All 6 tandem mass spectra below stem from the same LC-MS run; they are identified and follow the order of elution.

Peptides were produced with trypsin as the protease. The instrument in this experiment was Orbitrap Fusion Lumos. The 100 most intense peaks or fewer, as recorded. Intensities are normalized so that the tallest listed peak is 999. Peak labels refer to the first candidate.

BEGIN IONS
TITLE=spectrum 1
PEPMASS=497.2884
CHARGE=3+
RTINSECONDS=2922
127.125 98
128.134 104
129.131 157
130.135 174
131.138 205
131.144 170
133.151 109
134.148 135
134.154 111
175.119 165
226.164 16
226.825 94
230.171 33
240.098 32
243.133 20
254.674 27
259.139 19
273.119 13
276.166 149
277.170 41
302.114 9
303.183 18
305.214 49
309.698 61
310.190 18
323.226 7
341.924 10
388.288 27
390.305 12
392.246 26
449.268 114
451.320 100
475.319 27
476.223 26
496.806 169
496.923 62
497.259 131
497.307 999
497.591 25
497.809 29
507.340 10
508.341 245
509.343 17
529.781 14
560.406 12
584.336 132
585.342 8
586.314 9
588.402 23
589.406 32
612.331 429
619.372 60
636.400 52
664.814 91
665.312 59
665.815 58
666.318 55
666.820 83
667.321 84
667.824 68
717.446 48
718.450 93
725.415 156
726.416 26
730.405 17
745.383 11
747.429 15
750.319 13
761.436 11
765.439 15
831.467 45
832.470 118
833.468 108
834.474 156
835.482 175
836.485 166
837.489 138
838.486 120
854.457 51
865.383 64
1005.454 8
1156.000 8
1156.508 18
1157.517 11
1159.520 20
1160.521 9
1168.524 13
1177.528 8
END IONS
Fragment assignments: 451.320: y1 +K(tmtpro), 226.164: y1²⁺, 508.341: y2 +G, 254.674: y2²⁺, 636.400: y3 +Q, 765.439: y4 +E, 392.246: b1 +(tmtpro)-S, 449.268: b2 +G, 612.331: b3 +Y, 725.415: b4 +L, 854.457: b5 +E, 619.372: y3-NH3, 310.190: y3-NH3²⁺, 747.429: y4-H2O, 584.336: a3, 243.133: internal LE, 305.214: whole tag, 127.125: reporter, 128.134: reporter, 129.131: reporter, 130.135: reporter, 131.138: reporter, 131.144: reporter, 133.151: reporter, 134.148: reporter, 134.154: reporter, 509.343: y2+i, 585.342: a3+i, 726.416: b4+i
Best hit: (tmtpro)-SGYLEQGK(tmtpro) (confidence 0.99)
Modified residues: a TMTpro tag on the N-terminus and a TMTpro tag on K8

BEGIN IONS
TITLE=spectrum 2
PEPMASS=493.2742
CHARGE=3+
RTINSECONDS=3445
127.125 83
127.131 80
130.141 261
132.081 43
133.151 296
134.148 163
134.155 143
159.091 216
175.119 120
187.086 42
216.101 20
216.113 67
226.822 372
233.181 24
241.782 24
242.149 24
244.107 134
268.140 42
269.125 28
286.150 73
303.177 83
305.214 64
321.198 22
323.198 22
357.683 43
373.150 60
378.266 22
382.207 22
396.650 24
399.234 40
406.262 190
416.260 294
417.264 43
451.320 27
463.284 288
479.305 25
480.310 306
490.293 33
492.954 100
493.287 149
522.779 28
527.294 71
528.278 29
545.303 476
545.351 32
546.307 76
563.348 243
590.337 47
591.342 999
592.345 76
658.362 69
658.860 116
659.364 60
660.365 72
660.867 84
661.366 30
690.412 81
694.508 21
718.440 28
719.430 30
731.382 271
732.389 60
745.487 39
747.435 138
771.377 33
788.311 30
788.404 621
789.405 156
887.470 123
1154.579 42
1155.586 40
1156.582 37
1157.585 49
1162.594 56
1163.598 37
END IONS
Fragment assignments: 175.119: y1 +R, 303.177: y2 +Q, 416.260: y3 +L, 545.303: y4 +E, 731.382: y5 +W, 788.404: y6 +G, 887.470: y7 +V, 406.262: b1 +(tmtpro)-T, 463.284: b2 +G, 591.342: b3 +Q, 690.412: b4 +V, 747.435: b5 +G, 286.150: y2-NH3, 399.234: y3-NH3, 527.294: y4-H2O, 528.278: y4-NH3, 357.683: y5-NH3²⁺, 771.377: y6-NH3, 378.266: a1, 563.348: a3, 216.113: internal GW-CO, 242.149: internal LQ, 244.107: internal GW, 373.150: internal GWE, 159.091: W immonium, 305.214: whole tag, 127.125: reporter, 127.131: reporter, 130.141: reporter, 133.151: reporter, 134.148: reporter, 134.155: reporter, 417.264: y3+i, 546.307: y4+i, 592.345: b3+i, 732.389: y5+i, 789.405: y6+i
Best hit: (tmtpro)-TGQVGWELQR (confidence 0.99)
Modified residues: a TMTpro tag on the N-terminus

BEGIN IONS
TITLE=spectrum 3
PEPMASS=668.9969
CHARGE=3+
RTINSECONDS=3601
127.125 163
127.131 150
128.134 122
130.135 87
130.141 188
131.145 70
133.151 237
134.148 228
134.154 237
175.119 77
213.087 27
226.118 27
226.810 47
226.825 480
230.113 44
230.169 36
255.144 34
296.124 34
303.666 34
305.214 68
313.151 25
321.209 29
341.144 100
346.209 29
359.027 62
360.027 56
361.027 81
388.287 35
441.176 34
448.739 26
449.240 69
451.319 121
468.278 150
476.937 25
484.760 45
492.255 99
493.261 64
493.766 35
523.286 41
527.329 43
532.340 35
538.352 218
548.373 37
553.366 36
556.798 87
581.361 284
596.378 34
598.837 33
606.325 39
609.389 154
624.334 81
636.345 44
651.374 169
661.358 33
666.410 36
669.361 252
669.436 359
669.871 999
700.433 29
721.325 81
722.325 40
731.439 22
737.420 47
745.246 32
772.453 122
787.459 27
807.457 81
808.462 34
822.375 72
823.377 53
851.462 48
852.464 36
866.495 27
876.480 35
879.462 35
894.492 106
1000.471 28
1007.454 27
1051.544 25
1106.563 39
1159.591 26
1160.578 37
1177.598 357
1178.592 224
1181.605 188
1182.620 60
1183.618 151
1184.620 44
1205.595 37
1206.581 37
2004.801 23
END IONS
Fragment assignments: 175.119: y1 +R, 492.255: y4 +GYP, 721.325: y7 +GGD, 822.375: y8 +T, 1007.454: y10 +NA, 523.286: b2 +(tmtpro)-M(ox)A, 624.334: b3 +T, 737.420: b4 +L, 851.462: b5 +N, 1183.618: b8 +FNA, 255.144: y2-NH3, 606.325: b3-H2O, 787.459: b5-CH4SO, 305.214: whole tag, 127.125: reporter, 127.131: reporter, 128.134: reporter, 130.135: reporter, 130.141: reporter, 131.145: reporter, 133.151: reporter, 134.148: reporter, 134.154: reporter, 493.261: y4+i, 722.325: y7+i, 823.377: y8+i, 852.464: b5+i, 1184.620: b8+i
Best hit: (tmtpro)-M(ox)ATLNFNATGGDGYPR (confidence 0.99)
Modified residues: a TMTpro tag on the N-terminus and oxidation on M1

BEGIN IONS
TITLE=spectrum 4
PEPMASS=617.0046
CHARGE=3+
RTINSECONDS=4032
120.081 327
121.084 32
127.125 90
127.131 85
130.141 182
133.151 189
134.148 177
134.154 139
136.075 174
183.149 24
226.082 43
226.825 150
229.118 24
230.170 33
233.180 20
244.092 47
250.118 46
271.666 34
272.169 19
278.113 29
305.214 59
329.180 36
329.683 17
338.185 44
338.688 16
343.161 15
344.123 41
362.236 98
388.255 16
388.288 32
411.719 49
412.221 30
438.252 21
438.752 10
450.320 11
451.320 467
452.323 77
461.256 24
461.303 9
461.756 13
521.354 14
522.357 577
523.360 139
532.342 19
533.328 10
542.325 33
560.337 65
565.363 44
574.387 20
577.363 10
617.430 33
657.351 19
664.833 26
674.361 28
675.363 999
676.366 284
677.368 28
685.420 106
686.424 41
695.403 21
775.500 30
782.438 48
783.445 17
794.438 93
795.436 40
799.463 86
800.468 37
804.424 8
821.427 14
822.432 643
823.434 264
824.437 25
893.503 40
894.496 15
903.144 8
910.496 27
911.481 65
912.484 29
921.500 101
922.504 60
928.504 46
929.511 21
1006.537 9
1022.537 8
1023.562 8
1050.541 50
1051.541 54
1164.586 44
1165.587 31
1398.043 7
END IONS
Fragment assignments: 451.320: y1 +K(tmtpro), 522.357: y2 +A, 685.420: y3 +Y, 799.463: y4 +N, 928.504: y5 +E, 362.236: b1 +(tmtpro)-G, 560.337: b3 +PT, 675.363: b4 +D, 822.432: b5 +F, 921.500: b6 +V, 1050.541: b7 +E, 1164.586: b8 +N, 782.438: y4-NH3, 910.496: y5-H2O, 911.481: y5-NH3, 542.325: b3-H2O, 657.351: b4-H2O, 804.424: b5-H2O, 532.342: a3, 794.438: a5, 893.503: a6, 226.082: internal EN-H2O, 229.118: internal VE, 244.092: internal EN, 250.118: internal NY-CO, 278.113: internal NY, 343.161: internal VEN, 120.081: F immonium, 136.075: Y immonium, 305.214: whole tag, 127.125: reporter, 127.131: reporter, 130.141: reporter, 133.151: reporter, 134.148: reporter, 134.154: reporter, 121.084: F immonium+i, 452.323: y1+i, 523.360: y2+i, 676.366: b4+i, 677.368: b4+2i, 686.424: y3+i, 783.445: y4-NH3+i, 795.436: a5+i, 800.468: y4+i, 823.434: b5+i, 824.437: b5+2i, 912.484: y5-NH3+i, 922.504: b6+i, 929.511: y5+i, 1051.541: b7+i, 1165.587: b8+i
Best hit: (tmtpro)-GPTDFVENYAK(tmtpro) (confidence 0.99)
Modified residues: a TMTpro tag on the N-terminus and a TMTpro tag on K11

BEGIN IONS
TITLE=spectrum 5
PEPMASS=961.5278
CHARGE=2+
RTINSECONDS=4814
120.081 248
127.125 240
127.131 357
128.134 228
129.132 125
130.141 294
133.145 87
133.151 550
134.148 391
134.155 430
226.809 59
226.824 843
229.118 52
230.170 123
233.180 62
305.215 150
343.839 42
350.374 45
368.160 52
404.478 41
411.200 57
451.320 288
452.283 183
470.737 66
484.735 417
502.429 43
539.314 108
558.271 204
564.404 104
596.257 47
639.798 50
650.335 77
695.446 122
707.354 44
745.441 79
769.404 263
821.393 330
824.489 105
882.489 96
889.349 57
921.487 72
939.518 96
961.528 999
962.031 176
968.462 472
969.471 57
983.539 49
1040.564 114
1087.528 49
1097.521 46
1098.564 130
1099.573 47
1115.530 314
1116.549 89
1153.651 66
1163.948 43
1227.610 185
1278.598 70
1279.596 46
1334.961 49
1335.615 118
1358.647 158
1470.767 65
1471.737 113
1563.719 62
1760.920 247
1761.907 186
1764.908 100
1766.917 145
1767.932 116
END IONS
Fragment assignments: 451.320: y1 +K(tmtpro), 564.404: y2 +I, 695.446: y3 +M, 824.489: y4 +E, 939.518: y5 +D, 1040.564: y6 +T, 1153.651: y7 +L, 1470.767: y10 +STE, 452.283: b1 +(tmtpro)-F, 539.314: b2 +S, 769.404: b4 +TE, 882.489: b5 +L, 983.539: b6 +T, 1098.564: b7 +D, 1227.610: b8 +E, 1358.647: b9 +M, 1471.737: b10 +I, 961.528: p²⁺, 120.081: F immonium, 305.215: whole tag, 127.125: reporter, 127.131: reporter, 128.134: reporter, 129.132: reporter, 130.141: reporter, 133.145: reporter, 133.151: reporter, 134.148: reporter, 134.155: reporter, 962.031: p²⁺+i, 1099.573: b7+i
Best hit: (tmtpro)-FSTELTDEMIK(tmtpro) (confidence 0.99)
Modified residues: a TMTpro tag on the N-terminus and a TMTpro tag on K11

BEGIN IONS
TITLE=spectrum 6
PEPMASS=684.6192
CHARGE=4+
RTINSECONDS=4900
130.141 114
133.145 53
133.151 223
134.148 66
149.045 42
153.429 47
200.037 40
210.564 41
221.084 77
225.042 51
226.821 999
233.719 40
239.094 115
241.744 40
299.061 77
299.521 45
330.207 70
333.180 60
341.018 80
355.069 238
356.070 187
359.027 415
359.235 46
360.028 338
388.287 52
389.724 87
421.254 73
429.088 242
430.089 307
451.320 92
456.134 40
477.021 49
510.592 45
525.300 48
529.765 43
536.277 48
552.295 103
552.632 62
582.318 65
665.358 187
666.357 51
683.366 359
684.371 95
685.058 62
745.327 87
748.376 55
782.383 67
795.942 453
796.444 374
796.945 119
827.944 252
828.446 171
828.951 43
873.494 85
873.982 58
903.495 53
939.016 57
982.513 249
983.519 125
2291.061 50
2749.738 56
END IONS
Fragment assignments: 421.254: y3 +VFR, 536.277: y4 +D, 782.383: y6 +M(ox)V, 827.944: y11²⁺, 552.295: y11³⁺, 525.300: b2 +(tmtpro)-GY, 582.318: b3 +G, 982.513: b7, 795.942: y11-CH4SO²⁺, 665.358: b4-H2O, 130.141: reporter, 133.145: reporter, 133.151: reporter, 134.148: reporter, 552.632: y11³⁺+i, 666.357: b4-H2O+i, 796.444: y11-CH4SO²⁺+i, 796.945: y11-CH4SO²⁺+2i, 828.446: y11²⁺+i, 828.951: y11²⁺+2i, 983.519: b7+i
Best hit: (tmtpro)-GYGTLADVPEK(tmtpro)VDM(ox)VDVFR (confidence 0.90)
Modified residues: a TMTpro tag on the N-terminus, a TMTpro tag on K11 and oxidation on M14